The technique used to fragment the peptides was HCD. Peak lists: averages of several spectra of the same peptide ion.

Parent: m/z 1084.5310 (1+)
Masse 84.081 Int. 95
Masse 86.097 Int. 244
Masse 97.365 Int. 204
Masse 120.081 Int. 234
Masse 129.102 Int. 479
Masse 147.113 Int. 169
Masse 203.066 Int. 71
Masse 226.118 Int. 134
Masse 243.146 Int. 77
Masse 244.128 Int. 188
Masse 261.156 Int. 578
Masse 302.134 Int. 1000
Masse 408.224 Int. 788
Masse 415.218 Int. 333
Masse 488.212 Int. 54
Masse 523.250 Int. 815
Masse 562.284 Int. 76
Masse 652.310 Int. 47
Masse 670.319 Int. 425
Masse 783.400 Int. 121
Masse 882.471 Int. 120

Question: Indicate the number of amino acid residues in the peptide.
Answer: Its length is 9 residues.

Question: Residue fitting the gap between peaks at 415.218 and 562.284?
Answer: gap=147.066; residue=phenylalanine (F); residue mass=147.068

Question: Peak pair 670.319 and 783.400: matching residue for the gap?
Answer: The gap comes to 113.081. The residue that fits is leucine or isoleucine (L/I), residue mass 113.084.

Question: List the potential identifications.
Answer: SDVLFN[Deamidated]FNK 0.99

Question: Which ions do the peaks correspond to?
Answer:
b3 302.13
y4 523.25
y3 408.22
y2 261.16
y1-H2O 129.10
y5 670.32
b4 415.22
L/I immonium 86.10
F immonium 120.08
y1 147.11
y6 783.40
y7 882.47
K-NH3 immonium 84.08
y2-H2O 243.15
b5 562.28
b2 203.07

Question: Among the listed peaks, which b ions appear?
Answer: b2, b3, b4 and b5.

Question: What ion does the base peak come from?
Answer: Identity of m/z 302.134: b3 - the first 3 residues (SDV), charge 1+.

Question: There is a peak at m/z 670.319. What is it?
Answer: mz=670.319; ion=y5; description=the last 5 residues (FNFNK), charge 1+

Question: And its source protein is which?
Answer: Outer membrane protein A (ompA, P0A910), residues 219 to 227.